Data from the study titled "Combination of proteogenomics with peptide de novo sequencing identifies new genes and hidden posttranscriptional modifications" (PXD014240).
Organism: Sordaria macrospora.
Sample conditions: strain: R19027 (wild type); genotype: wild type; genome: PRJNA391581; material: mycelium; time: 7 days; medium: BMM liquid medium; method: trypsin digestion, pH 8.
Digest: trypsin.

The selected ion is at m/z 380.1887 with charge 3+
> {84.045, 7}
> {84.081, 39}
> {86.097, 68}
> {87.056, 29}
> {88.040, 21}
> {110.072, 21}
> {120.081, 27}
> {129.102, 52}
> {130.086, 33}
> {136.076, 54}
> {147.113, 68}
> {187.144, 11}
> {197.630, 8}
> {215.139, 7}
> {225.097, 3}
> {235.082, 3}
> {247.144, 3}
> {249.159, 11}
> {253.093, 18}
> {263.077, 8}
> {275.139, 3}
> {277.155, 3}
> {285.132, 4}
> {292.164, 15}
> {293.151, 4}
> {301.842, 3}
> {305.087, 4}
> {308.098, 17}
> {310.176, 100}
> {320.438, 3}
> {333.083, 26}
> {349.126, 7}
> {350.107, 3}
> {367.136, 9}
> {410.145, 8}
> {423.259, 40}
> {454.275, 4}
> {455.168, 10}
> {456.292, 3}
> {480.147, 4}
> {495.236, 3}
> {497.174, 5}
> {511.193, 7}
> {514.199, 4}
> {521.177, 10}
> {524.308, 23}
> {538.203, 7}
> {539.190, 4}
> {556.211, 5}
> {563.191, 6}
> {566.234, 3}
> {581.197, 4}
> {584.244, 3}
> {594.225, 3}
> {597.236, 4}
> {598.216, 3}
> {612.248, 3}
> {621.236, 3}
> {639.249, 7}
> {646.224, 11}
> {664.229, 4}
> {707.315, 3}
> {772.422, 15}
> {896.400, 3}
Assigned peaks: 84.08 K-17 immonium, 86.10 L/I immonium, 87.06 a(1), 88.04 D immonium, 110.07 H immonium, 120.08 F immonium, 129.10 y(1)-18, 130.09 y(1)-17, 136.08 Y immonium, 147.11 y(1), 187.14 int(TL-28), 215.14 int(TL), 225.10 int(DH-28), 249.16 int(LY-28), 253.09 int(DH), 277.16 int(LY), 285.13 int(HF), 292.16 y(2)-18, 293.15 y(2)-17, 310.18 y(2), 349.13 b(3)-18, 350.11 b(3)-17, 367.14 b(3), 423.26 y(3), 497.17 b(4)-17, 514.20 b(4), 524.31 y(4), 597.24 b(5)-18, 772.42 y(6)
Putative IDs:
  NDHFTTLYK - high, 99%
Modifications: none | Calculated mass: 1137.5455 Da | Bonds covered: 6 of 8 | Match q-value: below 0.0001 | From protein: MINDY deubiquitinase domain-containing protein (SMACR_04097, A0A8S8ZK77) | Location: 679-687 | Protein's organism: Sordaria macrospora | Order not shown by the fragments: N1-H3